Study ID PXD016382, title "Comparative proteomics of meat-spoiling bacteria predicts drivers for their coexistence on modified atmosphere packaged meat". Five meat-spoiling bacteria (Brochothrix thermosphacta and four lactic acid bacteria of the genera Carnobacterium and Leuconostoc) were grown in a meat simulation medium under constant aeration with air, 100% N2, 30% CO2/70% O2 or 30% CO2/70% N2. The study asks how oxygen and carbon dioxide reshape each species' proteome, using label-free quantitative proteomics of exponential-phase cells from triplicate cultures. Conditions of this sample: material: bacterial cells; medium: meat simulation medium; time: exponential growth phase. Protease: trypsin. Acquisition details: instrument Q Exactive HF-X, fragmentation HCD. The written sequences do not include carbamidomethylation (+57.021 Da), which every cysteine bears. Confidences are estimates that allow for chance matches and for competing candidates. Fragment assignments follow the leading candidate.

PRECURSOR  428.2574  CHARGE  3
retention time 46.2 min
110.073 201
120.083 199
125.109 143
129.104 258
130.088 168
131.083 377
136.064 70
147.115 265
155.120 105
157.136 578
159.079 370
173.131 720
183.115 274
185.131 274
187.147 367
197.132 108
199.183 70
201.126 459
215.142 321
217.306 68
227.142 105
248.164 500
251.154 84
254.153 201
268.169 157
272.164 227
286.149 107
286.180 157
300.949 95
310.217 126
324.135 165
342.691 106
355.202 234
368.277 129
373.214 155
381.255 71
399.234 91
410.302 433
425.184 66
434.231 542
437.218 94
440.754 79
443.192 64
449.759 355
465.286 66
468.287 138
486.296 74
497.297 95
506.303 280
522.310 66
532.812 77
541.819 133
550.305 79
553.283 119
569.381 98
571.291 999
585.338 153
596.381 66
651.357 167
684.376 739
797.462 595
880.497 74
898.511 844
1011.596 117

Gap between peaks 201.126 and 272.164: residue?
The spacing of 71.038 matches alanine (A), whose residue mass is 71.037.

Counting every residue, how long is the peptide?
A total of 12 residues.

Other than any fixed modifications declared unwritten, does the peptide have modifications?
No, nothing to report.

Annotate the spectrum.
110.073	imm H
129.104	y1-H2O
130.088	y1-NH3
131.083	internal SA-CO
147.115	y1
157.136	internal AL-CO
159.079	internal SA
173.131	a2
183.115	b2-H2O
185.131	internal AL
187.147	internal LT-CO
197.132	internal LT-H2O
201.126	b2
215.142	internal LT
248.164	y2
251.154	internal IH
254.153	b3-H2O
268.169	internal ALT-H2O
272.164	b3
286.149	y5++
286.180	internal ALT
324.135	internal HGE
342.691	y6++
373.214	internal SALT
399.234	y7++
425.184	internal HGET
434.231	y4
437.218	internal IHGE
440.754	y8-H2O++
449.759	y8++
465.286	internal TLIH
468.287	b5-H2O
486.296	b5
497.297	y9-H2O++
506.303	y9++
532.812	y10-H2O++
541.819	y10++
553.283	y5-H2O
571.291	y5
585.338	y11++
684.376	y6
797.462	y7
880.497	y8-H2O
898.511	y8
1011.596	y9

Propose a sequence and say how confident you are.
LSALTLIHGETK (prob. 0.99)

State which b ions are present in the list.
b2, b3 and b5.

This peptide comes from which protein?
ABC transporter permease (CKN69_11395, A0A2R8A0Z6, Carnobacterium divergens), residues 178 to 189; it is shared, with other genes numbering 1.

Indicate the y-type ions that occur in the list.
y1, y2, y4, y5, y6, y7, y8, y9, y10 and y11.